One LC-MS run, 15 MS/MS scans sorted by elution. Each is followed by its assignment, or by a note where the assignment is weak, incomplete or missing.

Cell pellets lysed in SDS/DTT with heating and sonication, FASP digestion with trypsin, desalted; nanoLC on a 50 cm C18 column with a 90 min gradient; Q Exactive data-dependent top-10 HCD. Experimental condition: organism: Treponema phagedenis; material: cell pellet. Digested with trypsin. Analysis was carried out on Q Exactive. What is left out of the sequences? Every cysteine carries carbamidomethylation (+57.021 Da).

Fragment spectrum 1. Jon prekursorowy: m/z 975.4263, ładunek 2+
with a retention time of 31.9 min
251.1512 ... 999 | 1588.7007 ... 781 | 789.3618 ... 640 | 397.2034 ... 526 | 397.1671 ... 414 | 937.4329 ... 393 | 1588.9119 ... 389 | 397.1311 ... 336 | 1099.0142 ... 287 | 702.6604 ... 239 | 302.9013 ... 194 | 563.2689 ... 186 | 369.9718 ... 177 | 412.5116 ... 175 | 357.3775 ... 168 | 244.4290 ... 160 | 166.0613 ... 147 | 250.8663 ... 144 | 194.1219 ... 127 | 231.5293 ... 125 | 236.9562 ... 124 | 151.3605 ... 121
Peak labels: y5 at 563.2689, y7 +PE at 789.3618, b2 +LH at 251.1512
Candidate: LHASCAEQDFPESEAEK as its M+2 isotope 0.60

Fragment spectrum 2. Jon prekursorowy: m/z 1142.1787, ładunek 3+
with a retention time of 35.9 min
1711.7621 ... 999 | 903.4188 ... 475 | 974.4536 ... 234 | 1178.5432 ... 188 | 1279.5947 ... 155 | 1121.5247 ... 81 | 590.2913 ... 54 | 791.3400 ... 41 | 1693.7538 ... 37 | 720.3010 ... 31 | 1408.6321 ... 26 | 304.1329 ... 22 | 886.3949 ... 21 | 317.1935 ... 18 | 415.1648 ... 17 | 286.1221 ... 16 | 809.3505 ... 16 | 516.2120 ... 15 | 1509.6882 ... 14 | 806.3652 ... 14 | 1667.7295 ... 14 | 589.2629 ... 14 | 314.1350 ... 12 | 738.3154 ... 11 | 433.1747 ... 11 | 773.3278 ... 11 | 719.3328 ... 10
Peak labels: no ion series assigned
Candidate: none found

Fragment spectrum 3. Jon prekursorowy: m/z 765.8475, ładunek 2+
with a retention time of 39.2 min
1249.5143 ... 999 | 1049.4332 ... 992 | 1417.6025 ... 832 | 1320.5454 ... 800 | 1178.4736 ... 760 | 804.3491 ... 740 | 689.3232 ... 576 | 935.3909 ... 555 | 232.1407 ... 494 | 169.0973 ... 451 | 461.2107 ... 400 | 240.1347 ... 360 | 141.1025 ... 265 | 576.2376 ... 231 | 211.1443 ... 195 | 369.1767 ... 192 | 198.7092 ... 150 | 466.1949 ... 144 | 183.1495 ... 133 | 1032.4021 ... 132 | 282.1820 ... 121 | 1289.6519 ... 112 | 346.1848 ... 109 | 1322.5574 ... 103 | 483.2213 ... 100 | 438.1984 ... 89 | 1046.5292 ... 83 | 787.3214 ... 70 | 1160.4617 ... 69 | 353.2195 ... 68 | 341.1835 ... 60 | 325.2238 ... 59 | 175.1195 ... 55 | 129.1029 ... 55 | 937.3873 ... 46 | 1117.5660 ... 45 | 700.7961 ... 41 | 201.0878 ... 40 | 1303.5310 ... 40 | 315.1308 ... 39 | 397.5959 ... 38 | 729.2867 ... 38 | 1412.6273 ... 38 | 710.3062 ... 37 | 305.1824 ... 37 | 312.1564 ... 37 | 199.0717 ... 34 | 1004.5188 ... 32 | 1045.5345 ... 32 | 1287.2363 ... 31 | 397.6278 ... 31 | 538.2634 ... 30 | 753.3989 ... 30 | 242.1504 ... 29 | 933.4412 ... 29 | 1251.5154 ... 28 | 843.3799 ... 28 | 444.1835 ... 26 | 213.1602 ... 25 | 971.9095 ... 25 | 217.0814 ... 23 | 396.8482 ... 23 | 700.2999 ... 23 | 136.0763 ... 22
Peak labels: y1 +R at 175.1195, y2 +G at 232.1407, y4 +NN[Deamidated] at 461.2107, y5 +D at 576.2376, y6 +I at 689.3232, y7 +D at 804.3491, y8 +M at 935.3909, y9 +N at 1049.4332, y10 +E at 1178.4736, y11 +A at 1249.5143, y12 +A at 1320.5454, y13 +P at 1417.6025, b2 +IP at 211.1443, b3 +A at 282.1820, b4 +A at 353.2195, y4-NH3 at 444.1835, y7-NH3 at 787.3214, y9-NH3 at 1032.4021, y10-H2O at 1160.4617, y12-NH3 at 1303.5310, y13-H2O^2 at 700.2999, y13-NH3^2 at 700.7961, a2 at 183.1495, a4 at 325.2238, int(PA-CO) at 141.1025, int(PA) at 169.0973, int(AE) at 201.0878, int(PAA) at 240.1347, int(AEN) at 315.1308, int(PAAE) at 369.1767, int(PAAEN) at 483.2213
Candidate: IPAAENMDIDNN[Deamidated]GR 0.75 or IPAAENMDIDN[Deamidated]NGR 0.20
Localization is not certain.

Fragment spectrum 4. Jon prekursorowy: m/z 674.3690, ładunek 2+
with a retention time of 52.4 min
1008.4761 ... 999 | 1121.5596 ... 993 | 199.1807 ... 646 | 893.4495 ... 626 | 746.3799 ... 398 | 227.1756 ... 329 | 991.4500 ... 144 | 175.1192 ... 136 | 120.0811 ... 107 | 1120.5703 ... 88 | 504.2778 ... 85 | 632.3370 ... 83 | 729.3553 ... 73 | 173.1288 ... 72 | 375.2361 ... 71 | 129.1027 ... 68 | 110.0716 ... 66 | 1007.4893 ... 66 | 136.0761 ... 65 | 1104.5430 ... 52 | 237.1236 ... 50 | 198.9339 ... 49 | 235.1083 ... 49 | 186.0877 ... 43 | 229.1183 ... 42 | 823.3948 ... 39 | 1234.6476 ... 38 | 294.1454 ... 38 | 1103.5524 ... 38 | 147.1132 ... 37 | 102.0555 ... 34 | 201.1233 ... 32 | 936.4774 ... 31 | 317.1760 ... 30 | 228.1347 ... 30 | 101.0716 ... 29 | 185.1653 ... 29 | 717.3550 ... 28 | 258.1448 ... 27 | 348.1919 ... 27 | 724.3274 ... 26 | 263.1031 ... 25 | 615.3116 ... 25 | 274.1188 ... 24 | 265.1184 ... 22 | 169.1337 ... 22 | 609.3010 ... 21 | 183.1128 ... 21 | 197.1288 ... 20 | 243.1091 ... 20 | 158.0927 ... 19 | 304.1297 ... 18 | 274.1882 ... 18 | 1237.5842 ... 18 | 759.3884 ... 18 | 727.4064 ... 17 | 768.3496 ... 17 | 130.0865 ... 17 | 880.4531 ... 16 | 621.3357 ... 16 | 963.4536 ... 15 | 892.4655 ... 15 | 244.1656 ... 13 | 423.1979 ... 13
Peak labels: y1 +R at 175.1192, y2 +V at 274.1882, y3 +T at 375.2361, y4 +E at 504.2778, y5 +Q at 632.3370, y6 +N at 746.3799, y7 +F at 893.4495, y8 +N[Deamidated] at 1008.4761, y9 +L at 1121.5596, y10 +I at 1234.6476, b2 +II at 227.1756, y1-NH3 at 158.0927, y5-NH3 at 615.3116, y6-NH3 at 729.3553, y8-NH3 at 991.4500, y9-H2O at 1103.5524, y9-NH3 at 1104.5430, a2 at 199.1807, int(TV-CO) at 173.1288, int(TV-H2O) at 183.1128, int(TV) at 201.1233, int(LN[Deamidated]) at 229.1183, int(N[Deamidated]F-CO) at 235.1083, int(NQ) at 243.1091, int(N[Deamidated]F) at 263.1031, imm(Q) at 101.0716, imm(E) at 102.0555, imm(F) at 120.0811
Candidate: IILN[Deamidated]FNQETVR 0.99

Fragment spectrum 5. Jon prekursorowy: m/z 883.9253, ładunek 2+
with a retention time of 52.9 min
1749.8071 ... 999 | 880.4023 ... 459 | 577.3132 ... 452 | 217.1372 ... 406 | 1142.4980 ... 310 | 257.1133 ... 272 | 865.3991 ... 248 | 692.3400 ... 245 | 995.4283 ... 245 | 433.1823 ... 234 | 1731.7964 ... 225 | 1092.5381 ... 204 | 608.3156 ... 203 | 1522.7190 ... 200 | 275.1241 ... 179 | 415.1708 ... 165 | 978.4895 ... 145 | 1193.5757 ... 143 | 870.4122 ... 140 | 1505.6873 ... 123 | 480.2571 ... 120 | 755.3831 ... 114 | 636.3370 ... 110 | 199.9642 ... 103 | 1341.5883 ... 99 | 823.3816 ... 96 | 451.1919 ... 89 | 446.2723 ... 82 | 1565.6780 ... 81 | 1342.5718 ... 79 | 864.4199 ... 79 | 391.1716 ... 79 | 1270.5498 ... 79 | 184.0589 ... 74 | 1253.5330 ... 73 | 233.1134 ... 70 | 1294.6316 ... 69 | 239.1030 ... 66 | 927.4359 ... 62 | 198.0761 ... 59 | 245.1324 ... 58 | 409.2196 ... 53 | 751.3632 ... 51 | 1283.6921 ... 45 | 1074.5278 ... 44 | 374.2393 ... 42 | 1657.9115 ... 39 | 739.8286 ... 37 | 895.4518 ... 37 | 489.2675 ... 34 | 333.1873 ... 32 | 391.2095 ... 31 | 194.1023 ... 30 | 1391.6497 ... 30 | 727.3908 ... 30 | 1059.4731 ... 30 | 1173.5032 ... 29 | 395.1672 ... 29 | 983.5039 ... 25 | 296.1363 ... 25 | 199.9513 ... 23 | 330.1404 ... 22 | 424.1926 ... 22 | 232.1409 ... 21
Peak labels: y3 +NLK at 374.2393, y4 +N[Deamidated] at 489.2675, y5 +F at 636.3370, y6 +D at 751.3632, y7 +N at 865.3991, y8 +L at 978.4895, y9 +N at 1092.5381, y10 +T at 1193.5757, y11 +T at 1294.6316, y14 +GGN at 1522.7190, b2 +MI at 245.1324, y9-H2O at 1074.5278, y12-NH3 at 1391.6497, y14-NH3 at 1505.6873, a2 at 217.1372, int(GGNT) at 330.1404
Candidate: MIGGNTTNLNDFN[Deamidated]NLK 0.98

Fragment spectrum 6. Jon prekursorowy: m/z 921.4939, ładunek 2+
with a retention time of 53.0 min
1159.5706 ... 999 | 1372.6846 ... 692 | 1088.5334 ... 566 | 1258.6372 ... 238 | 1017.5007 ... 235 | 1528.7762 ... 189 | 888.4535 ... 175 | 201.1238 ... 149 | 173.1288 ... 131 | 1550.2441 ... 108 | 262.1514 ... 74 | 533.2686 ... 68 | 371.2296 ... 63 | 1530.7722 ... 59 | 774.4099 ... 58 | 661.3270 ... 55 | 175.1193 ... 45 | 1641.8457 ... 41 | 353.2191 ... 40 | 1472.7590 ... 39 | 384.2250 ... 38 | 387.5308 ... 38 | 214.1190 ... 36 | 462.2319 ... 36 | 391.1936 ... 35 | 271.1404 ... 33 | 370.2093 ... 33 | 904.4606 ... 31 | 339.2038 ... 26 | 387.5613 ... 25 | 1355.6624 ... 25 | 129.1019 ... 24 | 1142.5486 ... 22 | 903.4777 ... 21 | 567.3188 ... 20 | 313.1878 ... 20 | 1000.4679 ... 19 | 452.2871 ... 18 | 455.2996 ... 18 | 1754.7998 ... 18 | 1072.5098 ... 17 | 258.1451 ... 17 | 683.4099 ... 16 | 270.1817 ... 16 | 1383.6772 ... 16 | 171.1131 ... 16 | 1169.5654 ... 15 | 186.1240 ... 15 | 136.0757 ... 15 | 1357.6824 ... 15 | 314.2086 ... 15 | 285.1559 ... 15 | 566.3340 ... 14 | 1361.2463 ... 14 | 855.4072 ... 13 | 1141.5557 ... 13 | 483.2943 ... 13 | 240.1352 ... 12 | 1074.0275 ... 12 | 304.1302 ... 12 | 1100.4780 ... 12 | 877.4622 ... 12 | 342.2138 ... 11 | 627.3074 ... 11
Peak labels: y1 +R at 175.1193, y2 +S at 262.1514, y3 +E at 391.1936, y4 +A at 462.2319, y5 +A at 533.2686, y6 +Q at 661.3270, y7 +L at 774.4099, y8 +N at 888.4535, y9 +E at 1017.5007, y10 +A at 1088.5334, y11 +A at 1159.5706, y12 +V at 1258.6372, y13 +N at 1372.6846, y15 +GV at 1528.7762, y16 +I at 1641.8457, b2 +TV at 201.1238, b3 +I at 314.2086, b4 +G at 371.2296, b7 +VNV at 683.4099, y9-NH3 at 1000.4679, y11-H2O at 1141.5557, y11-NH3 at 1142.5486, y13-NH3 at 1355.6624, b4-H2O at 353.2191, b5-H2O at 452.2871, b6-H2O at 566.3340, b6-NH3 at 567.3188, a2 at 173.1288, int(IG) at 171.1131, int(VN-CO) at 186.1240, int(VN) at 214.1190, int(VIG) at 270.1817, int(GVN) at 271.1404, int(NVA) at 285.1559, int(VNV) at 313.1878, int(GVNV) at 370.2093, int(IGVN) at 384.2250
Candidate: TVIGVNVAAENLQAAESR 0.99

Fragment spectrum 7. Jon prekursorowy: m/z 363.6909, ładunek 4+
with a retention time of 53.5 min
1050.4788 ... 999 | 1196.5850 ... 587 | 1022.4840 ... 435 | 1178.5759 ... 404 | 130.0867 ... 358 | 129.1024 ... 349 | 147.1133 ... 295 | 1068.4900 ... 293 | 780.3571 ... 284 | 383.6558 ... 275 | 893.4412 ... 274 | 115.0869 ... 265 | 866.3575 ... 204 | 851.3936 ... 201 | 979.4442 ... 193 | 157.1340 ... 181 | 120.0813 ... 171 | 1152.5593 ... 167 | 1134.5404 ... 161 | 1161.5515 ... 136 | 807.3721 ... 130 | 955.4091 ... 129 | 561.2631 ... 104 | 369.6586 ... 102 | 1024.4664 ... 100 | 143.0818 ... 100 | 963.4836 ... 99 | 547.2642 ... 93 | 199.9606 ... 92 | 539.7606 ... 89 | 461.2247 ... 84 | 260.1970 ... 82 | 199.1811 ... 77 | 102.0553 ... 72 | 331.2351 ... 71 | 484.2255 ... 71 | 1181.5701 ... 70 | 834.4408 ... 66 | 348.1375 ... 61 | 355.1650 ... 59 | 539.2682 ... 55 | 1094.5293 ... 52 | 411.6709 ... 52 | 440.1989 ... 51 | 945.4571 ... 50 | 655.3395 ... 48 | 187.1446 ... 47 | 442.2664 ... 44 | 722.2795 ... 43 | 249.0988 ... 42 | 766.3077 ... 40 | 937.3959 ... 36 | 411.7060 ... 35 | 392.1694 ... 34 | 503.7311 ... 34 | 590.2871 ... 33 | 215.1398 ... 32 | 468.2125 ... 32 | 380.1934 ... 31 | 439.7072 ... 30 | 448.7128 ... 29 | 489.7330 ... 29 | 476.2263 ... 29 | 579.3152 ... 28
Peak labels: y1 +K at 147.1133, y2 +I at 260.1970, y3 +A at 331.2351, y10 at 1196.5850, y11^2 +L at 655.3395, b2 +AA at 143.0818, b7 at 766.3077, y1-H2O at 129.1024, y1-NH3 at 130.0867, y4-H2O at 442.2664, y8-H2O at 963.4836, y9-H2O^2 at 539.2682, y9-NH3^2 at 539.7606, y10-H2O at 1178.5759, y10-NH3^2 at 590.2871, a2 at 115.0869, imm(E) at 102.0553
Candidate: AALTNEQIIEAIK and a calcium ion in place of two protons (+37.947 Da), position not fixed by the fragments 0.90

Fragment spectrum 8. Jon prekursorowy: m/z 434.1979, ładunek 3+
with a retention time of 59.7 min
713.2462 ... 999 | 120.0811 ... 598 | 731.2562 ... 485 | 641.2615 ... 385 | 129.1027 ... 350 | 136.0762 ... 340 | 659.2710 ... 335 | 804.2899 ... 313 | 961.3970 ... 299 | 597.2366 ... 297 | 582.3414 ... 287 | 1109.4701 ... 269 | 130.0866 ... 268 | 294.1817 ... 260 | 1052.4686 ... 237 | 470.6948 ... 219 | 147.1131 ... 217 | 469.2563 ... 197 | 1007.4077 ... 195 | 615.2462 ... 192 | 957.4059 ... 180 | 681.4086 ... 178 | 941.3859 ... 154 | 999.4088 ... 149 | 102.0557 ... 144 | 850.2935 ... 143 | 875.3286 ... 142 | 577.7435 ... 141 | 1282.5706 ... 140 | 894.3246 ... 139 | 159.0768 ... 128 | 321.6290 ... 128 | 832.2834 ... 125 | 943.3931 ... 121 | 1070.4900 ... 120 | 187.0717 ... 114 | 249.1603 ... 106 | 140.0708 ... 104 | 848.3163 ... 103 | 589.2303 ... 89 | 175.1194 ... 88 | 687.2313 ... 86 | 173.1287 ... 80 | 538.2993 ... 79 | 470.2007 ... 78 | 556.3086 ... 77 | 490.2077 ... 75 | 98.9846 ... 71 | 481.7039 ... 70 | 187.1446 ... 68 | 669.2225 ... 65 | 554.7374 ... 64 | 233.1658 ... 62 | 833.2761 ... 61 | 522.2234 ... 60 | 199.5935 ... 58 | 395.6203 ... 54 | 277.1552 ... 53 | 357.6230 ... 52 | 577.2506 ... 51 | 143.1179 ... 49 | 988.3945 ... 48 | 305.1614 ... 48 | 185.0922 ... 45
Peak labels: y1 +K at 147.1131, y2 +F at 294.1817, y7 at 957.4059, y8 +I at 1070.4900, b6 at 731.2562, b7 +Y at 894.3246, b8 +I at 1007.4077, y1-H2O at 129.1027, y1-NH3 at 130.0866, y2-NH3 at 277.1552, y7-H2O^2 at 470.2007, y7-NH3^2 at 470.6948, b6-H2O at 713.2462, a1 at 102.0557, imm(F) at 120.0811, imm(Y) at 136.0762
Candidate: ETIYADYIFK with a calcium ion in place of two protons (+37.947 Da); the site is not settled 0.90

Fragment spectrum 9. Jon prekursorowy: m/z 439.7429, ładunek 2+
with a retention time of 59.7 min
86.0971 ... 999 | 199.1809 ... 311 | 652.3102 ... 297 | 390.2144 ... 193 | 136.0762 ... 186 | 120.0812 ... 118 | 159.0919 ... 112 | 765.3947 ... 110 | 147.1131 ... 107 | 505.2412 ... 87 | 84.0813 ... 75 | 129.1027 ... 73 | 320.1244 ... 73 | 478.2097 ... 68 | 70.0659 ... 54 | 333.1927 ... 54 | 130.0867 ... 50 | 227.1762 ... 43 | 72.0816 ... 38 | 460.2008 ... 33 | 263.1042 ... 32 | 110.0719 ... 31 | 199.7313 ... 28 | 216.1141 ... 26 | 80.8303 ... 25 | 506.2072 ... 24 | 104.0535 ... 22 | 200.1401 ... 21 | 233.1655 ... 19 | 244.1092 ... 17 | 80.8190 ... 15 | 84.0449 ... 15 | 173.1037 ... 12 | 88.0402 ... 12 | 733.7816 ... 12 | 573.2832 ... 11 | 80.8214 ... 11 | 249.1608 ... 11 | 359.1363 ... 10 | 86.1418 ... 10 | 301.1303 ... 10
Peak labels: y1 +K at 147.1131, y2 +W at 333.1927, y3 +G at 390.2144, y4 +D at 505.2412, y5 +F at 652.3102, y6 +L at 765.3947, b2 +LL at 227.1762, y1-H2O at 129.1027, y1-NH3 at 130.0867, a2 at 199.1809, int(GW-CO) at 216.1141, int(GW) at 244.1092, int(FD) at 263.1042, int(FDG) at 320.1244, int(DGW) at 359.1363, int(FDGW) at 506.2072, imm(K-NH3) at 84.0813, imm(L/I) at 86.0971, imm(D) at 88.0402, imm(F) at 120.0812, imm(W) at 159.0919
Candidate: LLFDGWK 0.99

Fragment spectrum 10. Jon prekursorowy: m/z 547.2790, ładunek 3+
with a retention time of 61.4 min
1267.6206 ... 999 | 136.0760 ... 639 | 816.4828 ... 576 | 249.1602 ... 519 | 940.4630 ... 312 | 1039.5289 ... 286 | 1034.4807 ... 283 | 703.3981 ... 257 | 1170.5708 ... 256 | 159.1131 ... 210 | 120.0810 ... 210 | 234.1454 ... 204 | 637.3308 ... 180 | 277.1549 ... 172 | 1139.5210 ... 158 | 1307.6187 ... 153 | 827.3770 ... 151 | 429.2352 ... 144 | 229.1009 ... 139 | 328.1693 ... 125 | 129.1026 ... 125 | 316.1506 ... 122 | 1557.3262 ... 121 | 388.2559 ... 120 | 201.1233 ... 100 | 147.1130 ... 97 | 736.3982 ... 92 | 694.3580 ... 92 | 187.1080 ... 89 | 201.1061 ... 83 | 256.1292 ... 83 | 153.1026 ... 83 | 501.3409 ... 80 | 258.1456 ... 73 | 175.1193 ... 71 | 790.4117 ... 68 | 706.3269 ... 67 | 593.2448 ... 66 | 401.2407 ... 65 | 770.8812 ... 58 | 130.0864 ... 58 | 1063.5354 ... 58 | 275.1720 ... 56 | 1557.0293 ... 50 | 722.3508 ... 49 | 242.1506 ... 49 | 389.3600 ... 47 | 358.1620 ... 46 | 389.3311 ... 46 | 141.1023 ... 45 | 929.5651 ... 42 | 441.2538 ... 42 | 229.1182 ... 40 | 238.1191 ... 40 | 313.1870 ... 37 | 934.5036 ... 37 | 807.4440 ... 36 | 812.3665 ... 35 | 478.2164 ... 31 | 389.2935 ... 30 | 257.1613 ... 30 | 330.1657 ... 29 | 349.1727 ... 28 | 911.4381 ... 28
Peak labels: no ion series assigned
Candidate: unidentified

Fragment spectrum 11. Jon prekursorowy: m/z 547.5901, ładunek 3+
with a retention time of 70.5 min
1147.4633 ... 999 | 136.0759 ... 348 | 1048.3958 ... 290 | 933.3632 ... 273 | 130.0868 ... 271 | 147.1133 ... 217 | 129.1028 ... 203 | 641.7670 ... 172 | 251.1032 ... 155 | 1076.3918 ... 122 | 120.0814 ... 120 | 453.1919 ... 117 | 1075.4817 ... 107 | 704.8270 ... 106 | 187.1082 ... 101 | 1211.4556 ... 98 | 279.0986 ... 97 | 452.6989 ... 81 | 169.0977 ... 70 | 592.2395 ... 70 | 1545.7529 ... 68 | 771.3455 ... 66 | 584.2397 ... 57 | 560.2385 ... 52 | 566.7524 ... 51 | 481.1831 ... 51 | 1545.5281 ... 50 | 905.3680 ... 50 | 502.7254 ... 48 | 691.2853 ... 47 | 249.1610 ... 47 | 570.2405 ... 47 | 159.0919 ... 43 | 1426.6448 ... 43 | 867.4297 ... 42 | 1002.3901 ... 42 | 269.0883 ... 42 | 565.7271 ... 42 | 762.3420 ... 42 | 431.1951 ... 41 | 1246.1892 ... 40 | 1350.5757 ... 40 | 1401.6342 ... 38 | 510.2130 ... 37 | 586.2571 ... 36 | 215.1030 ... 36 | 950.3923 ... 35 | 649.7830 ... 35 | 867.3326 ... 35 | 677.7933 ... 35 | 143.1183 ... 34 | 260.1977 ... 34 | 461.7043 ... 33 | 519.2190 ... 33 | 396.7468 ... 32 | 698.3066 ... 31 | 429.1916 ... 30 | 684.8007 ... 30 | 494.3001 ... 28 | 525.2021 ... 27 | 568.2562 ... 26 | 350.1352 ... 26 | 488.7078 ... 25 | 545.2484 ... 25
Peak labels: y1 +K at 147.1133, y2 +I at 260.1977, y4 +YA at 494.3001, y7^2 +QFD[Cation:Ca] at 461.7043, y8^2 +D at 519.2190, y11 +YLL at 1426.6448, y12^2 +D at 771.3455, b2 +VD at 215.1030, b9 at 1147.4633, y1-H2O at 129.1028, y1-NH3 at 130.0868, y7-NH3 at 905.3680, y7-H2O^2 at 452.6989, y7-NH3^2 at 453.1919, y8-H2O^2 at 510.2130, y9-H2O^2 at 566.7524, y11-H2O^2 at 704.8270, y12-H2O^2 at 762.3420, a2 at 187.1082, int(DY-CO) at 251.1032, int(DY) at 279.0986, imm(F) at 120.0814, imm(Y) at 136.0759
Candidate: VDYLLDQFDYAIK with a calcium ion in place of two protons (+37.947 Da) (unlocalised) 0.90

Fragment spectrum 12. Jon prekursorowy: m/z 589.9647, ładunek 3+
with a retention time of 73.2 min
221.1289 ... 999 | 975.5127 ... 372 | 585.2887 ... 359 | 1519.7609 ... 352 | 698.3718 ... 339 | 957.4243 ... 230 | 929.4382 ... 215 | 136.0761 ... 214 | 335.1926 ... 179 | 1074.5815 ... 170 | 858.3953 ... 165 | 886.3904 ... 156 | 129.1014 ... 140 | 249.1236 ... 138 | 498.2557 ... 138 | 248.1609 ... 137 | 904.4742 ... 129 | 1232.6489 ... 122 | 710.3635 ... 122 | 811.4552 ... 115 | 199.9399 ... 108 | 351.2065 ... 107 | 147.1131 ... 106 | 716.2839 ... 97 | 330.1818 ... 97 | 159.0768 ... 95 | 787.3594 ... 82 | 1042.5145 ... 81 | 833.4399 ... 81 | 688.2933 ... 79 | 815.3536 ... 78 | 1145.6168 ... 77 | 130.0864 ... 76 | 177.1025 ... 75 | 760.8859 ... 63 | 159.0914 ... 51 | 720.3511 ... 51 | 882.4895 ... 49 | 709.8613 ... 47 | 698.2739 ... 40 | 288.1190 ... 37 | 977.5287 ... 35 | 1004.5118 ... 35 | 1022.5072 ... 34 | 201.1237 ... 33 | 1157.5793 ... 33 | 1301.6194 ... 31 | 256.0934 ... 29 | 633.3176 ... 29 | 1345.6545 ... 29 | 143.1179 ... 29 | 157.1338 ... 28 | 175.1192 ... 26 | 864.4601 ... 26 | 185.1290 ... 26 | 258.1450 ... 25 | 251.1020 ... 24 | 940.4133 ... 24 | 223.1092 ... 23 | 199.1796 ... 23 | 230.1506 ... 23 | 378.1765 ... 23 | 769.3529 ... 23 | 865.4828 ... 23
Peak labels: no ion series assigned
Candidate: no peptide assigned

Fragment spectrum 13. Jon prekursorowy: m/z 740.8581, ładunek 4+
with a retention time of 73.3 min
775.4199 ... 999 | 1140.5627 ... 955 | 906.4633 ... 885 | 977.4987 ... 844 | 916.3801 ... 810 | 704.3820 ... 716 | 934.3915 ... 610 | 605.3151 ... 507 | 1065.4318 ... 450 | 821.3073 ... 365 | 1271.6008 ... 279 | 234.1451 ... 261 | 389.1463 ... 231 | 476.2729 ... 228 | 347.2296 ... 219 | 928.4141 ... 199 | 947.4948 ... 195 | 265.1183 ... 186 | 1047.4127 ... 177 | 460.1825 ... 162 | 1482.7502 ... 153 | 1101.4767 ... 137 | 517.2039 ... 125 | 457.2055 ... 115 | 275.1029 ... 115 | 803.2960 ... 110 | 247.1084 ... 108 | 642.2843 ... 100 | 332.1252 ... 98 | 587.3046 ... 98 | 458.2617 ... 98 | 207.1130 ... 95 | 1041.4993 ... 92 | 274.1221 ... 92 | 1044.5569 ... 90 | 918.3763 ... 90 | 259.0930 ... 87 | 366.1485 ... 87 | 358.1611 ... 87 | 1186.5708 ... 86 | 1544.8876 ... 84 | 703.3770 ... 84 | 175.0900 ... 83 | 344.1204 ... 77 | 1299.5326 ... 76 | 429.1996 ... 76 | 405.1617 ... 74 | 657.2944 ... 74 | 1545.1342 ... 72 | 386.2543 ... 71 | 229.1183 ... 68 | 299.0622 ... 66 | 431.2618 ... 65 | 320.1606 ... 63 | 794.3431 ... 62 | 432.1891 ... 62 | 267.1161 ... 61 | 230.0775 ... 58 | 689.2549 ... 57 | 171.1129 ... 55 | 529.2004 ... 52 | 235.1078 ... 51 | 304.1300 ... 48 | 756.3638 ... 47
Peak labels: y2 +SK at 234.1451, y3^2 +D at 175.0900, y6 +GHN at 657.2944, y7 +V at 756.3638, y9 +GD at 928.4141, y10 +I at 1041.4993, b11 at 1101.4767
Candidate: ADVSLDRN[Deamidated]GDGIIGYVLCIGDVGHNDSK 0.75

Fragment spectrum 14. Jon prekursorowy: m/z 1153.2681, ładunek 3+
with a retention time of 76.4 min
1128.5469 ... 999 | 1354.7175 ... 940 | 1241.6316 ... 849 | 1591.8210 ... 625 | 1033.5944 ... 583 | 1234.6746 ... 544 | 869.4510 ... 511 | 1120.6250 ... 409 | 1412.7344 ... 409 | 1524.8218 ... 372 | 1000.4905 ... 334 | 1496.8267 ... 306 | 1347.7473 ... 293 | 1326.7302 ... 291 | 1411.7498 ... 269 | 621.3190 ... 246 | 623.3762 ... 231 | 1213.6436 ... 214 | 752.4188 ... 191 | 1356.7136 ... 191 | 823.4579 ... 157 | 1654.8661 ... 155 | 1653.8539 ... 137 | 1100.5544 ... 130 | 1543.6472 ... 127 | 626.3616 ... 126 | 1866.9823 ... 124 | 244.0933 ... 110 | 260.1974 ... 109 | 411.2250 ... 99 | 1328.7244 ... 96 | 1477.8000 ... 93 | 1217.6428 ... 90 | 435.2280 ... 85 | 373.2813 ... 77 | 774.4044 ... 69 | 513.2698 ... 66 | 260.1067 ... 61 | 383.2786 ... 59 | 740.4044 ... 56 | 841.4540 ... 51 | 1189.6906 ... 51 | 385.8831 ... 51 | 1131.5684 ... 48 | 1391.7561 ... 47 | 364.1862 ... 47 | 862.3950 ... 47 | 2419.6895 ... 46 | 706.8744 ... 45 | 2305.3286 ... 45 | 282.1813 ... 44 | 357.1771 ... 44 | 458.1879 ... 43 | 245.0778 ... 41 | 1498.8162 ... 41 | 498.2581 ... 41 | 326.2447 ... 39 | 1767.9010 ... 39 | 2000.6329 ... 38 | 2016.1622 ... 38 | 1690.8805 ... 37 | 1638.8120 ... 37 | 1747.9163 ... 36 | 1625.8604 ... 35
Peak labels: y9 at 1128.5469, y10 +I at 1241.6316, y10^2 at 621.3190, y11 +L at 1354.7175, y12 +G at 1411.7498
Candidate: TM[Oxidation]QVAQQLYEGIAVGANRVGLITYMRTDSVR as its M+1 isotope 0.30

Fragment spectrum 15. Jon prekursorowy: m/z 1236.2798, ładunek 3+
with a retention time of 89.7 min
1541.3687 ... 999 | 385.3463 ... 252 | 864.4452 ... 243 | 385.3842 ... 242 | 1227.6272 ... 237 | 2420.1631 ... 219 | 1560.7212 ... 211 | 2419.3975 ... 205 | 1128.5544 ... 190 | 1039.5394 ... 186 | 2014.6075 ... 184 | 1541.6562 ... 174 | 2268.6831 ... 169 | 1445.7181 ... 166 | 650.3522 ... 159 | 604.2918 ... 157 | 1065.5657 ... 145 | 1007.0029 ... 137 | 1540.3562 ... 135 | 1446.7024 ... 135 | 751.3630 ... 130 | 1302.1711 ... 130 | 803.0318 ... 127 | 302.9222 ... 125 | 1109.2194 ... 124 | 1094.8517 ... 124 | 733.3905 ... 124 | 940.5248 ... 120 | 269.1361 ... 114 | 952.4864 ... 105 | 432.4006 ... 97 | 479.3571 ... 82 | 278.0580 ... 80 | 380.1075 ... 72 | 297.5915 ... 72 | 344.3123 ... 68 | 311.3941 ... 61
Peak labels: y5 at 604.2918, y6 +F at 751.3630, y7 +L at 864.4452, y10 +YSI at 1227.6272, b8 at 940.5248
Candidate: ILLNFPQNPSGYTPTEQEVDSM[Oxidation]YSILFEQAEK as its M+2 isotope 0.50